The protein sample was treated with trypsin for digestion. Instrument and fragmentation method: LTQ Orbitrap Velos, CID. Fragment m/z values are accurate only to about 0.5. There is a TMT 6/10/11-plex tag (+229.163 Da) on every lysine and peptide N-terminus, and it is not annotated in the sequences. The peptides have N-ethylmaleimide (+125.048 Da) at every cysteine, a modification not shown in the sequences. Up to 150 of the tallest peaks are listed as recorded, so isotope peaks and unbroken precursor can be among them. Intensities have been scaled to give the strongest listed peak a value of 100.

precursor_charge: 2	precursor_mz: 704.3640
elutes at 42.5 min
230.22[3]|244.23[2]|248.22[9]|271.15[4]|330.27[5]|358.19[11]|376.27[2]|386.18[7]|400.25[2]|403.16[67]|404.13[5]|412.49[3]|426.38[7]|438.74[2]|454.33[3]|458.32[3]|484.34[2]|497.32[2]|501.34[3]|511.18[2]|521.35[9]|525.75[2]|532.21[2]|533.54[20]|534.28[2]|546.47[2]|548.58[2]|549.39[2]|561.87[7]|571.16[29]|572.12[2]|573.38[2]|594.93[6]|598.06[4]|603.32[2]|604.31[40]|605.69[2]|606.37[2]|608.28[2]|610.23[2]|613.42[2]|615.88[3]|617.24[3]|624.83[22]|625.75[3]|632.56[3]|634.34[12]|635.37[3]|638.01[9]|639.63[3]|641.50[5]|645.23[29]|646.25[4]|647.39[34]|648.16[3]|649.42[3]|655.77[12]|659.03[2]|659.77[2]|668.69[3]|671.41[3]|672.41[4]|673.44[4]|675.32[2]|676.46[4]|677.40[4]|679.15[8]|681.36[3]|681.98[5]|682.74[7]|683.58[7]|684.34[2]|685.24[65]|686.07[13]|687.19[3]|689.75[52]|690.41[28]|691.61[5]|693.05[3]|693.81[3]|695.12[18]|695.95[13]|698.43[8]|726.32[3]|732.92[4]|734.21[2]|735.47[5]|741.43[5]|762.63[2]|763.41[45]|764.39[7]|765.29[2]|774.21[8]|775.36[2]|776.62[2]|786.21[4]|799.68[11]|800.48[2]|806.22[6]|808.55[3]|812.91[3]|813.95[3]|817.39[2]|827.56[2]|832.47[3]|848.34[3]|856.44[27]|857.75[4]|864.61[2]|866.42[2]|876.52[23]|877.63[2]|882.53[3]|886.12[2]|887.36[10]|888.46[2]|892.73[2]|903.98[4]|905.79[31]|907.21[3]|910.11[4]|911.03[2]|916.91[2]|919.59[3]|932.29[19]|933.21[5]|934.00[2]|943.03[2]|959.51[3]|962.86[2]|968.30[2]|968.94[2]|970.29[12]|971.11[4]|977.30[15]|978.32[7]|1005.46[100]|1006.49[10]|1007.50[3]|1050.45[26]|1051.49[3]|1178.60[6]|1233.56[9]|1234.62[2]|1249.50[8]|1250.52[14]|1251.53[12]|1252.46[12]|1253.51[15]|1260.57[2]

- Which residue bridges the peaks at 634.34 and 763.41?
  The observed gap, 129.07, agrees with the residue mass of glutamate (E), 129.04.

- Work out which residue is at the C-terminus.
  That is arginine (R).

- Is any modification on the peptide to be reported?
  Modifications to report: none.

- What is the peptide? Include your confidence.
  QYLELECR
Chance of being right: 0.99
Close rivals: none in contention

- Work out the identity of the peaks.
  y2: 403.16
y3: 532.21
y4: 645.23
y5: 774.21
y6: 887.36
y7: 1050.45
b1: 358.19
b2: 521.35
b3: 634.34
b4: 763.41
b5: 876.52
b6: 1005.46
b7: 1233.56
b3-17: 617.24
a1: 330.27
a3: 606.37
y2 iso1: 404.13
b3 iso1: 635.37
y4 iso1: 646.25
b4 iso1: 764.39
y5 iso1: 775.36
b5 iso1: 877.63
y6 iso1: 888.46
b6 iso1: 1006.49
y7 iso1: 1051.49
b7 iso1: 1234.62

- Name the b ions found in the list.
  b1, b2, b3, b4, b5, b6 and b7.

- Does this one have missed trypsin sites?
  It has none.

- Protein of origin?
  Serine/threonine-protein kinase TAO1 (Taok1, Q5F2E8), residues 609 to 616.

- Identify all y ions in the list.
  y2, y3, y4, y5, y6 and y7.